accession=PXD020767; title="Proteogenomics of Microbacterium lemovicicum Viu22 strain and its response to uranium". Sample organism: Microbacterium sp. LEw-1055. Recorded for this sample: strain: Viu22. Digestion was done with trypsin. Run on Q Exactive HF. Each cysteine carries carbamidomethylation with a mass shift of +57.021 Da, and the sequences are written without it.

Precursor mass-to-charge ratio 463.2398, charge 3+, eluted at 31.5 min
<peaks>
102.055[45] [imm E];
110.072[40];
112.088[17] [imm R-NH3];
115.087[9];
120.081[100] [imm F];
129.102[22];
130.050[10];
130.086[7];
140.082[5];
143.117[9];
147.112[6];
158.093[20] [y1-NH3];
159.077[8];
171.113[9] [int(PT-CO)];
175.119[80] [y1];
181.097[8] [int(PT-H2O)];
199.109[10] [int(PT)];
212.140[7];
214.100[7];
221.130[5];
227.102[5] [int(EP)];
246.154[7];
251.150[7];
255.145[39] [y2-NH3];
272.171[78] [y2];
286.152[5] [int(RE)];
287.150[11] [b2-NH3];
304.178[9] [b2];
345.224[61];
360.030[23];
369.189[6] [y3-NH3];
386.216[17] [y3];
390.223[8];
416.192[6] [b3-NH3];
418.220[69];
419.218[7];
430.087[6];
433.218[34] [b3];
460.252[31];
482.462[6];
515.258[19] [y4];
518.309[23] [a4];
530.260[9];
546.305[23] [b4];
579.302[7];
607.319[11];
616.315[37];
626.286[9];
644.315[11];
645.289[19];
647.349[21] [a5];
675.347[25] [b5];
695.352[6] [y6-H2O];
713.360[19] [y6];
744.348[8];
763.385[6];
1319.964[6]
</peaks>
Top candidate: FRELEPTENPR, probability 0.90
Formula: C60H94N18O20 | Backbone bonds with an ion: 8 of 10